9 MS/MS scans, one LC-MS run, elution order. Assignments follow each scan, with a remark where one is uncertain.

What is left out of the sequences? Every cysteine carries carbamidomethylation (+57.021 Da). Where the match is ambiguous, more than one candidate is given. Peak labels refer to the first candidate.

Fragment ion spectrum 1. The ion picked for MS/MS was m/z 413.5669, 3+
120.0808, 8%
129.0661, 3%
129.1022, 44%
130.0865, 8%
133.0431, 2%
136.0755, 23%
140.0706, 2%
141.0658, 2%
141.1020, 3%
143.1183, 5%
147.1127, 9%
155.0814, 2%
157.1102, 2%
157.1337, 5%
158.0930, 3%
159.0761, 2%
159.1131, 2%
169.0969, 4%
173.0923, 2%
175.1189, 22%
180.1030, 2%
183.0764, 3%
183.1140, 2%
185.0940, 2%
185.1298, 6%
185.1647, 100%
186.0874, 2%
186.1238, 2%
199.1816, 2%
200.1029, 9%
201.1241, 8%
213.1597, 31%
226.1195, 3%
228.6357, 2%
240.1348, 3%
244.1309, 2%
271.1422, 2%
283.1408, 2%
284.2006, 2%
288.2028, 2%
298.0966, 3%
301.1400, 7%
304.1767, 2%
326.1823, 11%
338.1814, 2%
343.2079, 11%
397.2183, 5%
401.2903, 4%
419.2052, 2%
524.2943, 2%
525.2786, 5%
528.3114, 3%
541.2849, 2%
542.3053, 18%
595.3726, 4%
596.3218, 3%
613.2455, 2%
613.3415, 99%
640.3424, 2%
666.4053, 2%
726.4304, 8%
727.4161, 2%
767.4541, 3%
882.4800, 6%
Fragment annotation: 175.1189 is y1; 201.1241 is a2; 882.4800 is y8; 595.3726 is y5; 401.2903 is y3; 158.0930 is y1-NH3; 767.4541 is y7; 666.4053 is y6; 288.2028 is y2; 157.1102 is y1-H2O
Rank 1: VEKDTAGHLIR
P(correct): 90%
Alternatives: n/a
Protein match: PDZ domain containing 1 pseudo 1 (PDZK1P1, A0A8V0Y139); Order taken from the database: V1-K3, G7-H8

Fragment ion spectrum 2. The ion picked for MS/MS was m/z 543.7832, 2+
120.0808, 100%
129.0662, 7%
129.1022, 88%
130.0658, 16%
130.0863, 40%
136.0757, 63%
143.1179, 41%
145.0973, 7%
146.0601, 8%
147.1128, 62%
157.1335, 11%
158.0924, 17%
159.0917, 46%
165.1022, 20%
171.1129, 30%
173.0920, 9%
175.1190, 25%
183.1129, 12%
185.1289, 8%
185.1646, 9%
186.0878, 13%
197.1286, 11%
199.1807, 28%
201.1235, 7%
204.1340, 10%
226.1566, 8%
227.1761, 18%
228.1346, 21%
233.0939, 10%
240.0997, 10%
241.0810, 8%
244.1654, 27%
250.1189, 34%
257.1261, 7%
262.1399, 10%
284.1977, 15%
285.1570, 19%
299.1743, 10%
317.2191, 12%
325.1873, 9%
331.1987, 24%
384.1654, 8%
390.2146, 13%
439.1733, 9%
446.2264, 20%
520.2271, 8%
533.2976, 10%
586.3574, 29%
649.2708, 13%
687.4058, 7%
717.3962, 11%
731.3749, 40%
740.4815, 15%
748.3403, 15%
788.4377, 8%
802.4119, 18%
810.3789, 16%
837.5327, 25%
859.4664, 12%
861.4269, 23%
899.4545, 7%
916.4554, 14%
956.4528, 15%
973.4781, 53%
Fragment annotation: none made
Rank 1: no peptide assigned

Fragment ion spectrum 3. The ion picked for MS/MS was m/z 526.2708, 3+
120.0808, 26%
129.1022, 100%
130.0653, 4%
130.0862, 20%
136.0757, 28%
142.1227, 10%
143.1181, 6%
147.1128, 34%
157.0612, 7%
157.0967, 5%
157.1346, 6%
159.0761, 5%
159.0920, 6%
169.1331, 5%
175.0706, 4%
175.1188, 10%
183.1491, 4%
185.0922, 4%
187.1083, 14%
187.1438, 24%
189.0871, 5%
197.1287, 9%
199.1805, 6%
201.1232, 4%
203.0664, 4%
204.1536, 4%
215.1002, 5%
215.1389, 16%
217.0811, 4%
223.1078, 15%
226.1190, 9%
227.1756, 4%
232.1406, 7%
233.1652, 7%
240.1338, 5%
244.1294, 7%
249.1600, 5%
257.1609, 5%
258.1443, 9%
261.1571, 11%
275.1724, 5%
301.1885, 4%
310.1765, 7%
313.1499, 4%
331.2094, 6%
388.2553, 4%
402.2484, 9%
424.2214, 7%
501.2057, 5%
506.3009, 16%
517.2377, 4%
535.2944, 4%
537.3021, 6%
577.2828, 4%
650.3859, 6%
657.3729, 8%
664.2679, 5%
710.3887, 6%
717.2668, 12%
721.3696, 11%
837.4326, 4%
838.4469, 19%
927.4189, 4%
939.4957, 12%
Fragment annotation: 129.1022 is y1-H2O; 147.1128 is y1; 136.0757 is Y immonium; 130.0862 is y1-NH3; 717.2668 is b6; 261.1571 is y2; 244.1294 is y2-NH3; 424.2214 is y3; 650.3859 is y5; 537.3021 is y4; 189.0871 is a2; 501.2057 is internal DRND; 927.4189 is b8; 217.0811 is b2
Rank 1: SEDRNDPLLLYNK
P(correct): 98%
Alternatives: n/a
Protein match: Neprilysin (MME, A0A8V0XAX6); Order taken from the database: S1-E2, D3-D6, P7-L8

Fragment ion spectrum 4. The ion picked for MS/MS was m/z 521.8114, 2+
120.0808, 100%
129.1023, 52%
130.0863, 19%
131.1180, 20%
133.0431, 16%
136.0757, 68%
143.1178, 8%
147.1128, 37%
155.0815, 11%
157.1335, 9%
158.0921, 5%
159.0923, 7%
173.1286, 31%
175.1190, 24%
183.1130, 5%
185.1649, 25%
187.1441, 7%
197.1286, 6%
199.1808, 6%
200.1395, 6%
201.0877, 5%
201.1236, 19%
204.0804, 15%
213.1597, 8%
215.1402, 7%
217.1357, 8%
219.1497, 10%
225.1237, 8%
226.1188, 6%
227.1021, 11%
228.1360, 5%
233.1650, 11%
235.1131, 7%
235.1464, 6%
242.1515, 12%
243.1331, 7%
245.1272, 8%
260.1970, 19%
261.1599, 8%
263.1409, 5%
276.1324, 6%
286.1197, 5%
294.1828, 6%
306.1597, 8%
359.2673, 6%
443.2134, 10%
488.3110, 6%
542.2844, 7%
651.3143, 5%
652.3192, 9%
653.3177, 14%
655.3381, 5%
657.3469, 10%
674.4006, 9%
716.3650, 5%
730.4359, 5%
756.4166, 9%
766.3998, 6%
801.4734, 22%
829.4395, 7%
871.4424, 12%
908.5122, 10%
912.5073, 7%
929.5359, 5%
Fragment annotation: 129.1023 is y1-H2O; 147.1128 is y1; 801.4734 is y7; 130.0863 is y1-NH3; 260.1970 is y2; 242.1515 is b2; 225.1237 is b2-NH3; 912.5073 is y8-NH3; 488.3110 is y4; 359.2673 is y3; 766.3998 is b7-NH3; 730.4359 is y6; 929.5359 is y8
Rank 1: IQAEIEVLK
P(correct): 98%
Alternatives: n/a
Protein match: Keratin, type II cytoskeletal 8 (KRT8, A0A8V0ZQC1); Order taken from the database: E4-I5

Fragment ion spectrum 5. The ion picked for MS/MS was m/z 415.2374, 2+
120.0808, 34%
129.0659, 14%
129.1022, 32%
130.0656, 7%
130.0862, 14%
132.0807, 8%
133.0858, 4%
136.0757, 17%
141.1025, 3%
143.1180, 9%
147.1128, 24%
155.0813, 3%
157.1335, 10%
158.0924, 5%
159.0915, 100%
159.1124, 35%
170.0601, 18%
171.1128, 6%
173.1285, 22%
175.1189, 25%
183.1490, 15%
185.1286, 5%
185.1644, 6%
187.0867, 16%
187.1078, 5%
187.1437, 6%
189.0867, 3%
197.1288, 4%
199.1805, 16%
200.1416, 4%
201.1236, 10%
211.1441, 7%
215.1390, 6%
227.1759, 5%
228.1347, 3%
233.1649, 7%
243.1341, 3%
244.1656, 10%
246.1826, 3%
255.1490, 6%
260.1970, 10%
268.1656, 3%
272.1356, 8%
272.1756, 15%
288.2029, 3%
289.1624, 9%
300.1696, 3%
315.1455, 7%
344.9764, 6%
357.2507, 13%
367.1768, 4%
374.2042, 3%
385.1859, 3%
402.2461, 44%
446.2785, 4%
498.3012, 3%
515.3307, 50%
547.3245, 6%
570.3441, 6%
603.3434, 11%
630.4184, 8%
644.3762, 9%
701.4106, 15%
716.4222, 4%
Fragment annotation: 159.0915 is W immonium; 515.3307 is y4; 402.2461 is y3; 175.1189 is y1; 701.4106 is y5; 129.0659 is b2; 289.1624 is y2; 272.1356 is y2-NH3; 315.1455 is b3; 158.0924 is y1-NH3; 498.3012 is y4-NH3
Rank 1: GAWILNR
P(correct): 75%
Alternatives: n/a

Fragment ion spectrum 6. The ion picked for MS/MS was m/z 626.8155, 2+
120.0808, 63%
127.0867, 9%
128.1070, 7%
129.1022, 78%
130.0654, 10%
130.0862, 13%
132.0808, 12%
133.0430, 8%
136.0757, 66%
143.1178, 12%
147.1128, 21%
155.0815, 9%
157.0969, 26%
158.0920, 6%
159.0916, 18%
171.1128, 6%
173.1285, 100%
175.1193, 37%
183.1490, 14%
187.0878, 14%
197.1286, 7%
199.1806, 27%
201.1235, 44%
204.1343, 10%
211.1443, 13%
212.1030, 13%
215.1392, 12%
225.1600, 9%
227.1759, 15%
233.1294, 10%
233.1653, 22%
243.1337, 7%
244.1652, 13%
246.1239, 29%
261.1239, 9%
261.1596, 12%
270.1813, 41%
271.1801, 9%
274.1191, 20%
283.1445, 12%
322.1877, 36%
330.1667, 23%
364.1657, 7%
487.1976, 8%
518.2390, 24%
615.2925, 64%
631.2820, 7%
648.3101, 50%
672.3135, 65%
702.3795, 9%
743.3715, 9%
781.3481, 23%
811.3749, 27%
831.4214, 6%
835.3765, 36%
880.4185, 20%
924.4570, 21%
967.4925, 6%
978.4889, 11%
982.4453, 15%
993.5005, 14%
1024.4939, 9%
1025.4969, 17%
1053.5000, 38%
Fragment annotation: 129.1022 is a2; 136.0757 is Y immonium; 672.3135 is y7; 615.2925 is y6; 120.0808 is F immonium; 270.1813 is b3; 835.3765 is y8; 157.0969 is b2; 518.2390 is y5; 147.1128 is y1; 982.4453 is y9; 130.0862 is y1-NH3; 204.1343 is y2; 133.0430 is C(cam) immonium; 364.1657 is y3
Rank 1: GVLFYGPPGCGK selected as M+1
P(correct): 90%
Alternatives: n/a
Order taken from the database: G1-V2, P8-G9

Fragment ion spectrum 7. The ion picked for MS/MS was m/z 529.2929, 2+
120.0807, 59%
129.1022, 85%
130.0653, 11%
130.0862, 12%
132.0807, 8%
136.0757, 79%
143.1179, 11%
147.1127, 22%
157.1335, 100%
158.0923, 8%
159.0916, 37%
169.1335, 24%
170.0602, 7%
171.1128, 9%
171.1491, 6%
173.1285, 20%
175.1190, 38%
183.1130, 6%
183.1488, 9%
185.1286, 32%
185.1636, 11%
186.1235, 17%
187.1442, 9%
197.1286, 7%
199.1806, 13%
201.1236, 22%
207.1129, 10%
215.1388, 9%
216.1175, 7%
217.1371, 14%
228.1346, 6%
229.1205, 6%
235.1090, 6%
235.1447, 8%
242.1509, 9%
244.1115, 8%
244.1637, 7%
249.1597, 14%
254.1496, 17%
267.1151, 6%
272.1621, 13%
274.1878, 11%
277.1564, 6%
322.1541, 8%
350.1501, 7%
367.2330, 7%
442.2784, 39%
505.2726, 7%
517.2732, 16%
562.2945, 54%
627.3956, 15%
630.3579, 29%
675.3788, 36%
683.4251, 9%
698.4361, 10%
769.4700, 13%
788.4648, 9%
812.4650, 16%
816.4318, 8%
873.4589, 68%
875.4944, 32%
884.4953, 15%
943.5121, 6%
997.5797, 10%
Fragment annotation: none made
Rank 1: unknown

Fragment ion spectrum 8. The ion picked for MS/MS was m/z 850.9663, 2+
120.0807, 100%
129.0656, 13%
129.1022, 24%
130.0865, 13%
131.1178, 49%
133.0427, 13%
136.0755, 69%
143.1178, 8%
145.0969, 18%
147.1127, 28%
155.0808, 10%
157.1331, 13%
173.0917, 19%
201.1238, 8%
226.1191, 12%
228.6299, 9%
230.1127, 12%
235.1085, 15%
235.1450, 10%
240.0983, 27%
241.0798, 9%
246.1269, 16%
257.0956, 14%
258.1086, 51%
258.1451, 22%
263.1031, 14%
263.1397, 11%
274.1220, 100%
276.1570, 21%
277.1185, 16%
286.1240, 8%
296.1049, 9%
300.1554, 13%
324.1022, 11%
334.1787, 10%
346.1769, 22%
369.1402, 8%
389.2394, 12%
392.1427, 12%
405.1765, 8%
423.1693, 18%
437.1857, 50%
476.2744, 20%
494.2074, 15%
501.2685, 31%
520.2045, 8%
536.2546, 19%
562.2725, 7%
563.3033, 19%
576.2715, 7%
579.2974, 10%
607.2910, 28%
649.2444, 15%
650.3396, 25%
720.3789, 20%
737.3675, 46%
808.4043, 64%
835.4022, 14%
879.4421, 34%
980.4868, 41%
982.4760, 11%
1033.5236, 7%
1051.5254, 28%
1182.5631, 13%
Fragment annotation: none made
Rank 1: not identified
Seems to contain ions of: LCYVALDFEQEMATAASSSSLEK, charge 3, m/z 850.73; its peaks: 147.1127 is y1; 274.1220 is b2; 276.1570 is y2; 389.2394 is y3; 437.1857 is b3; 476.2744 is y4; 536.2546 is b4; 563.3033 is y5; 607.2910 is b5; 650.3396 is y6; 720.3789 is b6; 737.3675 is y7; 808.4043 is y8; 835.4022 is b7; 879.4421 is y9; 980.4868 is y10; 982.4760 is b8; 1051.5254 is y11; 1182.5631 is y12

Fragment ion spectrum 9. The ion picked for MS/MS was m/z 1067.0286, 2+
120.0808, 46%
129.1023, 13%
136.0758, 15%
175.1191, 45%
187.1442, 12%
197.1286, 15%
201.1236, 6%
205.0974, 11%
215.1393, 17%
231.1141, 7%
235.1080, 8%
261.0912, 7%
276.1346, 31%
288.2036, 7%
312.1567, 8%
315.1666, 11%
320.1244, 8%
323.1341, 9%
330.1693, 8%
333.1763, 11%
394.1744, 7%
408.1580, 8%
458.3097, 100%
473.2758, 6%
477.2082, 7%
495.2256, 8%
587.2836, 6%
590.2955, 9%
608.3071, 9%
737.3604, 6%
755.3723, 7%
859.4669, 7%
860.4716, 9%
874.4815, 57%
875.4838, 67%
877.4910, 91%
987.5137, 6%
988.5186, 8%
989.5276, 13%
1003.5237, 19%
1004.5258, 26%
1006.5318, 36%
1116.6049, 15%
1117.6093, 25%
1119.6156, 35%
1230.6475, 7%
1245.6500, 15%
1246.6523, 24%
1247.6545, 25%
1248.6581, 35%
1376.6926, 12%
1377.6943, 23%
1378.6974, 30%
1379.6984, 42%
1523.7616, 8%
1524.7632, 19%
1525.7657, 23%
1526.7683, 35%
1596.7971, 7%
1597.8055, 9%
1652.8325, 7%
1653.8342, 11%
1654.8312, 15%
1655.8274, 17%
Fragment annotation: none made
Rank 1: no confident match

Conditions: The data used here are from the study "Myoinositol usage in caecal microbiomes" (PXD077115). The biological source of the sample is Gallus gallus. The study asks how gut bacteria of laying hens use myo-inositol, using anaerobic enrichment cultures from ileal and caecal digesta of three hens grown in minimal medium without myo-inositol, with unlabelled myo-inositol or with 13C-labelled myo-inositol. Cultures were sampled over a 36 h time course for metaproteomics with protein stable-isotope probing and 13C-NMR metabolomics. Sample conditions: material: enrichment culture cell pellet from caecal digesta; treatment: 13C-labelled myo-inositol, 1 mM; dose: 1 mM; time: 8 hour incubation; medium: anaerobic minimal medium, 39 °C. Proteolysis: trypsin. MS/MS on Q Exactive HF, fragmentation by HCD.